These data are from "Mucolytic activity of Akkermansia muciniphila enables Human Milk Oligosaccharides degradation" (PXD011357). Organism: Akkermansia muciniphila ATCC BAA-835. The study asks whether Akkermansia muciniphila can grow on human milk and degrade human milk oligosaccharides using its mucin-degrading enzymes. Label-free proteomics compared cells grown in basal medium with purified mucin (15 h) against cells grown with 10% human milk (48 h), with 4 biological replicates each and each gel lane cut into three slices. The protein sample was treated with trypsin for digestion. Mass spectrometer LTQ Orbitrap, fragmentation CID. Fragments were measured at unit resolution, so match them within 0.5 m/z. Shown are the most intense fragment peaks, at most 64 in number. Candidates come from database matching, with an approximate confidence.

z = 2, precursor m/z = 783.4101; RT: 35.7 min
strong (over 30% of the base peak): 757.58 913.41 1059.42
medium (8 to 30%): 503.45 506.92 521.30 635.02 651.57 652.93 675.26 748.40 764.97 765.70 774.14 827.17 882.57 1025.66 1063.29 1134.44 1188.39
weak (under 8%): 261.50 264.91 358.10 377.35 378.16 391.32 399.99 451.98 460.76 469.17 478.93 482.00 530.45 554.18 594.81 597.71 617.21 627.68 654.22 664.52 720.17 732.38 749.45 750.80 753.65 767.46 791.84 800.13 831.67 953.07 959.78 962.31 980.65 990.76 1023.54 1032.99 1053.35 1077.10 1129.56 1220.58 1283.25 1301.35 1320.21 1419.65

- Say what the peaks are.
  b2 264.91, y3-NH3 358.10, b4 506.92, y9-H2O++ 521.30, y10++ 594.81, y6 748.40, y6 isotope 749.45, parent-H2O++ 774.14, b7-H2O 800.13, y8 962.31, y9 1059.42, y10 1188.39, b12 1419.65

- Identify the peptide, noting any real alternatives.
  TYIEPITPEFVEK
Confidence in the match: firm
Not ruled out: none found